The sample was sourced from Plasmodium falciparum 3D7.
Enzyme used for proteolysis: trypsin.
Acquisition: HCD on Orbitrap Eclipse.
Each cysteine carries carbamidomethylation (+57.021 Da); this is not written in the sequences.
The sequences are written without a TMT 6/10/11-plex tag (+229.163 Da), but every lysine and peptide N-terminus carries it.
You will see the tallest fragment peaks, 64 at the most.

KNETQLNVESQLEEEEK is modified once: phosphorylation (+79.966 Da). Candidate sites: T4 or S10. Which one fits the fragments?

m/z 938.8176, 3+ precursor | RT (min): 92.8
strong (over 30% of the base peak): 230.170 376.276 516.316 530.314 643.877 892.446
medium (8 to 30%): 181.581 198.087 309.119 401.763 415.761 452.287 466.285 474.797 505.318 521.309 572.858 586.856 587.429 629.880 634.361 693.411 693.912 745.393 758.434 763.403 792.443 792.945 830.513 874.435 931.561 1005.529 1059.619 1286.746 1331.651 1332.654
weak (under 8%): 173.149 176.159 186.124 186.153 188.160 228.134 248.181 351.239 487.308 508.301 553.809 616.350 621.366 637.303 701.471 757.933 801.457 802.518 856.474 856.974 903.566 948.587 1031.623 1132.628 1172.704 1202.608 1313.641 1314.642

Site: S10. Peptide: KNETQLNVES[Phospho]QLEEEEK. Localization to S10 is in line with b5++ at 530.314, b6++ at 586.856 and b7++ at 643.877; localization to T4 is not.

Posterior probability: 0.99
Ion assignments:
y1 +K: 376.28
y2 +E: 505.32
y3 +E: 634.36
y4 +E: 763.40
y5 +E: 892.45
y6 +L: 1005.53
b1 +K: 587.43
b2 +N: 701.47
b2++: 351.24
b3 +E: 830.51
b3++: 415.76
b4 +T: 931.56
b4++: 466.29
b5 +Q: 1059.62
b5++: 530.31
b6 +L: 1172.70
b6++: 586.86
b7 +N: 1286.75
b7++: 643.88
b8++ +V: 693.41
b9++ +E: 757.93
y2-H2O: 487.31
y3-H2O: 616.35
y4-H2O: 745.39
y5-H2O: 874.44
y8-H3PO4: 1202.61
y9-H3PO4: 1331.65
b5-H2O++: 521.31
b10-H3PO4++: 792.44
b11-H3PO4++: 856.47
a3: 802.52
a4: 903.57
a5: 1031.62
LN internal: 228.13
whole tag: 230.17
b8++ M+1: 693.91
b9++ M+1: 758.43
b10-H3PO4++ M+1: 792.95
b11-H3PO4++ M+1: 856.97
y9-H3PO4 M+1: 1332.65